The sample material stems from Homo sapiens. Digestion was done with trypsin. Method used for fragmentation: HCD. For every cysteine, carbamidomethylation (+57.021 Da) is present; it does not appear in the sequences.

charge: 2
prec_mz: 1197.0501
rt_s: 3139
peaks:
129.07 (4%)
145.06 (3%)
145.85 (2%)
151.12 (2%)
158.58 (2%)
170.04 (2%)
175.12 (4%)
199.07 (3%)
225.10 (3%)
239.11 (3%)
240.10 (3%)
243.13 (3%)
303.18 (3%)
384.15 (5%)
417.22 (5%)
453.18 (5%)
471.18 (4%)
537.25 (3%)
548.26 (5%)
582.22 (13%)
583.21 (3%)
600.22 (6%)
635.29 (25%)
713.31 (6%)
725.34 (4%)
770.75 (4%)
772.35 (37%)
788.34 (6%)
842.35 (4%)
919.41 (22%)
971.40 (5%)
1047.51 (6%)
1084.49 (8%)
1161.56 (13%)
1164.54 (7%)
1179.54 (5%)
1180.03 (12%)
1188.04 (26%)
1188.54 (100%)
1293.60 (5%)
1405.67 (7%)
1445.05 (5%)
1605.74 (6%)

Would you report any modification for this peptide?
Negative.

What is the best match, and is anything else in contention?
QQSGSELEELMNKFHSMNQR
ID confidence: 99%

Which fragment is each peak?
m/z 145.06: internal SG
m/z 175.12: y1
m/z 225.10: internal HS
m/z 239.11: b2-H2O
m/z 240.10: b2-NH3
m/z 243.13: internal EL
m/z 303.18: y2
m/z 384.15: b4-NH3
m/z 417.22: y3
m/z 471.18: b5-NH3
m/z 548.26: y4
m/z 600.22: b6-NH3
m/z 635.29: y5
m/z 713.31: b7-NH3
m/z 772.35: y6
m/z 842.35: b8-NH3
m/z 919.41: y7
m/z 971.40: b9-NH3
m/z 1047.51: y8
m/z 1084.49: b10-NH3
m/z 1161.56: y9
m/z 1188.04: prec-H2O²⁺
m/z 1188.54: prec-NH3²⁺
m/z 1405.67: y11

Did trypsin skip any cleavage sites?
The enzyme failed to cut after K13, giving a count of 1.